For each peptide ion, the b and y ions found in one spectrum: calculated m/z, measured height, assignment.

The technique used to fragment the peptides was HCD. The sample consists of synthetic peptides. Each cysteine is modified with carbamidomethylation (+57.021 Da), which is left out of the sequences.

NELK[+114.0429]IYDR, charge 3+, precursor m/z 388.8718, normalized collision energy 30
175.119 <45> y1
227.108 <3> y3++
244.093 <19> b2
283.650 <1> y4++
290.146 <25> y2
300.161 <1> b4++
357.177 <8> b3
404.719 <7> y5++
438.235 <2> b6++
453.209 <100> y3
461.261 <3> y6++
495.748 <3> b7++
525.783 <3> y7++
566.293 <66> y4
599.315 <2> b4
808.431 <9> y5

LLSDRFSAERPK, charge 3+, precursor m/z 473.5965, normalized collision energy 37
147.113 <3> y1
227.175 <4> b2
244.166 <8> y2
400.267 <5> y3
495.778 <23> y8++
529.309 <2> y4
553.291 <5> y9++
596.807 <100> y10++
600.346 <6> y5
653.349 <56> y11++
687.378 <10> y6
834.447 <10> y7

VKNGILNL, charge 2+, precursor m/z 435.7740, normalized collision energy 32
132.102 <100> y1
228.171 <27> b2
246.145 <56> y2
342.214 <22> b3
359.229 <11> y3
399.235 <18> b4
512.319 <63> b5
625.403 <27> b6
739.446 <32> b7
771.472 <38> y7

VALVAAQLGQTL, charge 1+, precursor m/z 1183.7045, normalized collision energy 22
284.197 <3> b3
383.265 <3> b4
454.302 <7> b5
525.340 <16> b6
531.314 <6> y5
653.398 <60> b7
659.372 <28> y6
730.409 <17> y7
766.482 <100> b8
801.446 <16> y8
823.504 <31> b9
900.515 <4> y9
951.562 <69> b10
1013.599 <6> y10
1052.610 <80> b11